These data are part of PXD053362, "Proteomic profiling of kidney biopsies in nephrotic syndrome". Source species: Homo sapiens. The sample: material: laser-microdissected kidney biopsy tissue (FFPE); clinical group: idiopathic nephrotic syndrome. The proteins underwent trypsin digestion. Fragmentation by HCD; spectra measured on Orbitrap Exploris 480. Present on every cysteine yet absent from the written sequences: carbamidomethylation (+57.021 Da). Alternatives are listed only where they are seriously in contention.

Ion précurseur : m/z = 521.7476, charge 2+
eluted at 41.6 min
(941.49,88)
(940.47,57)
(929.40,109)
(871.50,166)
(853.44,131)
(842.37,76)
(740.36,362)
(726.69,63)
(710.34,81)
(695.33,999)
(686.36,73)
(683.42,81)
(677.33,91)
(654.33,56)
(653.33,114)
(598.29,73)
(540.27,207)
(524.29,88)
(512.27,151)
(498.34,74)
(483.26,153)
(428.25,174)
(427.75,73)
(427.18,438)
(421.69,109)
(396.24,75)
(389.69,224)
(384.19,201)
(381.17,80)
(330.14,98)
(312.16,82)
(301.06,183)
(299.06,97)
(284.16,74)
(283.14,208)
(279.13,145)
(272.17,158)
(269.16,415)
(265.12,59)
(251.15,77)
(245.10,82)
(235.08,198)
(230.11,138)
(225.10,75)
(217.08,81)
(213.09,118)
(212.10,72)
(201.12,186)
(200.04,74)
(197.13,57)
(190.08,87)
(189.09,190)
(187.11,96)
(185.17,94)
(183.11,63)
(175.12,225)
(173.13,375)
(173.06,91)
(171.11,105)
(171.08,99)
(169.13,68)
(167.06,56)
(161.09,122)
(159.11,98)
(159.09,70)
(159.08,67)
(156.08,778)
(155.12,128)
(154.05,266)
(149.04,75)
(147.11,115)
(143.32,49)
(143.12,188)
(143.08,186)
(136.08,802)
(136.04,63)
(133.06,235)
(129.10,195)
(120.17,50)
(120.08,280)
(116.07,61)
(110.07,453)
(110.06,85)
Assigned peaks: [(695.33, "y6"), (156.08, "y1"), (110.07, "imm H"), (427.18, "internal PDVD"), (269.16, "y2"), (173.13, "a2"), (389.69, "y7-CH4SO^2"), (540.27, "internal PDVDL"), (384.19, "y3"), (201.12, "b2"), (483.26, "y4"), (421.69, "y7^2"), (929.40, "y8"), (330.14, "b3-H2O"), (677.33, "y6-H2O"), (312.16, "internal PDV"), (251.15, "y2-H2O"), (842.37, "y7"), (284.16, "b3-CH4SO"), (598.29, "y5"), (183.11, "b2-H2O")]
Best candidate: ISM[+15.9949]PDVDLH, probability 99%
Monoisotopic mass: 1041.4801 Da; Precursor mass error: +0.5 ppm; Explained intensity: 40%; Source protein: Neuroblast differentiation-associated protein AHNAK (AHNAK, Q09666); Observed mass: 1041.481 Da; Order taken from the database: none